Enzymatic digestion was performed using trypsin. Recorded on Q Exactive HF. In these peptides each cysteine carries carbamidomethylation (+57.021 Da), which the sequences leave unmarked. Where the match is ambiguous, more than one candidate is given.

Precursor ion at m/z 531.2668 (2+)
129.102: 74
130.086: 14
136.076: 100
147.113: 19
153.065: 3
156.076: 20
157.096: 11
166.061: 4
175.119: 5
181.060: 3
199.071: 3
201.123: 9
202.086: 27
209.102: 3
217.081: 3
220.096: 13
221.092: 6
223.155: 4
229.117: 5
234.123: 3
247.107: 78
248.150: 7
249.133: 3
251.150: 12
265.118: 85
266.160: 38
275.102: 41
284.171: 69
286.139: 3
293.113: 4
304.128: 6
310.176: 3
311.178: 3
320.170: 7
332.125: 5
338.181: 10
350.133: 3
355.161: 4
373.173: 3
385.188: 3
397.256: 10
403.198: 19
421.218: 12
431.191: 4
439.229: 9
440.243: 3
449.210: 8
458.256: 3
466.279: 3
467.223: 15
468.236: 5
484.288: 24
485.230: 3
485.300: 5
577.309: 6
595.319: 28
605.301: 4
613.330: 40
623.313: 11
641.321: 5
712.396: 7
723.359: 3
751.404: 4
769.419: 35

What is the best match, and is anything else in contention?
1. EYGVESLHK	99%

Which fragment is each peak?
y1-H2O 129.10, y1-NH3 130.09, imm. Y 136.08, y1 147.11, internal GV 157.10, internal ES-H2O 199.07, internal SL 201.12, internal ES 217.08, internal YG 221.09, internal LH-CO 223.16, internal VE 229.12, internal LH 251.15, a2 265.12, y2-H2O 266.16, b2-H2O 275.10, y2 284.17, internal GVE 286.14, b2 293.11, internal SLH-H2O 320.17, b3-H2O 332.13, internal SLH 338.18, b3 350.13, internal GVES 373.17, y3 397.26, b4-H2O 431.19, y4-H2O 466.28, internal ESLH 467.22, y4 484.29, y5-H2O 595.32, y5 613.33, y6 712.40, y7-H2O 751.40, y7 769.42

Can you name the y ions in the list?
y1, y2, y3, y4, y5, y6 and y7.

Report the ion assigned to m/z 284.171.
At m/z 284.171: y2, corresponding to the last 2 residues (HK), charge 1+.